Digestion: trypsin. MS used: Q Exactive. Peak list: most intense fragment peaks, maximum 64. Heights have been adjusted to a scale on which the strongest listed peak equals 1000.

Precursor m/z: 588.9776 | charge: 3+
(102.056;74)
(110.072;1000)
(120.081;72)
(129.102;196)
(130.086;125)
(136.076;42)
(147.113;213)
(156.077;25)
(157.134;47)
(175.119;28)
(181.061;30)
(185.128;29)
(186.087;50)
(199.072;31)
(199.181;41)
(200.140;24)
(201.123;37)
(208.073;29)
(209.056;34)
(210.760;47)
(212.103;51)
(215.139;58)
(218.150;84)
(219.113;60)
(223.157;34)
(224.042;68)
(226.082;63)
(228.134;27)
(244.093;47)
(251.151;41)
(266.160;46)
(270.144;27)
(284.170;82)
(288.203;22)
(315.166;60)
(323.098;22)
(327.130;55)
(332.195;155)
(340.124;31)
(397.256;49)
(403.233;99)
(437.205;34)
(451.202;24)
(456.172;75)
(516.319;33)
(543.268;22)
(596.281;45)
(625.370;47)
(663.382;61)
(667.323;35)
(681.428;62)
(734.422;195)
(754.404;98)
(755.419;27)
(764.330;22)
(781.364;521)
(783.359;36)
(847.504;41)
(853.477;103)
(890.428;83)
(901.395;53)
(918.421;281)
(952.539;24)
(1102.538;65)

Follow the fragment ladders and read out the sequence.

Neutral mass 1763.911 Da (precursor m/z 588.9776, 3+).

y series, reading in from the C-terminus, initial value water plus a proton (19.018):
y1 147.113: +128.095 = K
y2 218.150: +71.037 = A
y3 332.195: +114.045 = N
y4 403.233: +71.038 = A
y5 516.319: +113.086 = L/I
y6 663.382: +147.063 = F
y7 734.422: +71.040 = A
y8 847.504: +113.082 = L/I
What remains between the final y ion and the whole peptide (MH+)? 917.41 = a stretch that the mass alone does not identify

b ions read from the N-terminal end; the starting point is a proton (1.007):
b? 596.281: +595.274 = a stretch that the mass alone does not identify
b? 667.323: +71.042 = A
b? 781.364: +114.041 = N
b? 918.421: +137.057 = H
b? 1102.538: +184.117 = tentatively A + L/I, order unknown

Together the steps give [595.274 Da]ANHLAFLANAK, with each open stretch written as its mass. Each L may be isoleucine.

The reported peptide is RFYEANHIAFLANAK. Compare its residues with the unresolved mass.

595.274 Da is RFYE, whose residues add up to 595.275.
Peptide mass: 1763.911 Da (calculated).

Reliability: very high, 99%
Peaks accounted for: 147.113 y1, 218.150 y2, 332.195 y3, 403.233 y4, 516.319 y5, 663.382 y6, 734.422 y7, 847.504 y8, 596.281 b4, 667.323 b5, 781.364 b6, 918.421 b7, 1102.538 b9, 129.102 y1-H2O, 130.086 y1-NH3, 200.140 y2-H2O, 201.123 y2-NH3, 315.166 y3-NH3, 764.330 b6-NH3, 901.395 b7-NH3, 451.202 b7-NH3++, 543.268 b9-NH3++, 890.428 a7, 157.134 internal-IA-CO, 185.128 internal-IA, 186.087 internal-AN, 219.113 internal-AF, 223.157 internal-HI-CO, 251.151 internal-HI, 102.056 imm(E), 110.072 imm(H), 120.081 imm(F), 136.076 imm(Y)